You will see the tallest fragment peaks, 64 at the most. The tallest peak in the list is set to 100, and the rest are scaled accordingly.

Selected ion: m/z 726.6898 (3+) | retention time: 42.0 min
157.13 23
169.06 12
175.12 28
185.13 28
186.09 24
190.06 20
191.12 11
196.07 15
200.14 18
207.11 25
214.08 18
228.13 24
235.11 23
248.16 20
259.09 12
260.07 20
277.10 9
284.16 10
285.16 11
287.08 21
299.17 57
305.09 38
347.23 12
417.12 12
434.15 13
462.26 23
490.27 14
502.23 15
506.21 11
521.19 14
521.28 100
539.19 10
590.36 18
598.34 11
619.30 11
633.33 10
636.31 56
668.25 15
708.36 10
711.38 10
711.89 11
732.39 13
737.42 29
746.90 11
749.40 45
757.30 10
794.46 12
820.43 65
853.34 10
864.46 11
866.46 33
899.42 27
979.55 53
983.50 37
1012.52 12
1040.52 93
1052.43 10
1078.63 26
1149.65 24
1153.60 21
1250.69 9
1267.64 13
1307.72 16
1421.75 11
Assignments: y(2) +TK at 248.16 | y(3) +V at 347.23 | y(4) +D at 462.26 | y(5) +K at 590.36 | y(6) +F at 737.42 | y(7) +E at 866.46 | y(8) +L at 979.55 | y(8)^2 at 490.27 | y(9) +V at 1078.63 | y(10) +A at 1149.65 | y(11) +T at 1250.69 | y(12) +G at 1307.72 | y(13) +N at 1421.75 | y(13)^2 at 711.38 | y(14)^2 +A at 746.90 | y(15)^2 +F at 820.43 | b(2) +[Carbamidomethyl]-C[Carbamidomethyl]S at 305.09 | b(4) +FS at 539.19 | b(6) +FA at 757.30 | b(2)-H2O at 287.08 | b(3)-H2O at 434.15 | b(4)-H2O at 521.19 | b(5)-H2O at 668.25 | b(7)-H2O at 853.34 | a(1) at 190.06 | a(2) at 277.10 | y(13)^2 13C at 711.89
Peptide: [Carbamidomethyl]-C[Carbamidomethyl]SFSFANGTAVLEFKDVTK
Estimated probability: 75%
Runners-up: none in contention

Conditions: The sample was sourced from Sus scrofa domesticus. Porcine hearts decellularized and processed to ECM hydrogel; bottom-up proteomics digestion; LC-MS/MS on Q Exactive HF. Experimental condition: material: decellularized heart extracellular matrix hydrogel. Digestion was done with trypsin. Instrument = Q Exactive HF; fragmentation = HCD.